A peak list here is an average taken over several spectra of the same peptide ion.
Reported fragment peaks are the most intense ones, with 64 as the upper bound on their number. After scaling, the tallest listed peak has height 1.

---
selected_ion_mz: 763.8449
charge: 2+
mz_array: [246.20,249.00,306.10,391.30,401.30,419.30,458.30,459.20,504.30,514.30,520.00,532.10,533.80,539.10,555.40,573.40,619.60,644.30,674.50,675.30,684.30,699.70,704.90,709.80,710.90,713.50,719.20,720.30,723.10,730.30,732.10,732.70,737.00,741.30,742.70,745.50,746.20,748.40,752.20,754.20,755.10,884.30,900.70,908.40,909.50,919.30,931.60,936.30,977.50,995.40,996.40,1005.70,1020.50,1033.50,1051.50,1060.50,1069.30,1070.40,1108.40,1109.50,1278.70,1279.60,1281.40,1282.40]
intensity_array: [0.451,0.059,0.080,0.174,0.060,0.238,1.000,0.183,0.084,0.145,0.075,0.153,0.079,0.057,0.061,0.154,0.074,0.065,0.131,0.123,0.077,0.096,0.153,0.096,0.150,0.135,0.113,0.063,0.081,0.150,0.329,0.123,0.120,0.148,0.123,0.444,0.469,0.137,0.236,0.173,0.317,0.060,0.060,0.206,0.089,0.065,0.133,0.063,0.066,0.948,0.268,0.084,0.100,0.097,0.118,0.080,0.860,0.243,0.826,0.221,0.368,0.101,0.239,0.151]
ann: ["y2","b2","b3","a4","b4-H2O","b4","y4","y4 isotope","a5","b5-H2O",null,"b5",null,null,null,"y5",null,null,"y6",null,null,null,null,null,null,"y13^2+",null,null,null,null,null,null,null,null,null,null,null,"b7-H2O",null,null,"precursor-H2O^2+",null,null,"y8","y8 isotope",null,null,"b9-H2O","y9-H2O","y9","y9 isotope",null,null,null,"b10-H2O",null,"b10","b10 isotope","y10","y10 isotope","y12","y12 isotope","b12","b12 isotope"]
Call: TM[+15.9949]GIISM[+15.9949]STDPDAR 99%
Modifications: oxidation on M2 and oxidation on M7; Chemical formula: C60H103N17O25S2; Calculated mass: 1525.6752 Da; Intensity explained: 65%; Organism: Schizosaccharomyces pombe; Stretches of unproven order: M7-S8, P11-D12, A13-R14

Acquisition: Sample: Schizosaccharomyces pombe. Peptides were fragmented with CID. MS2 resolution: low (0.5 m/z tolerance).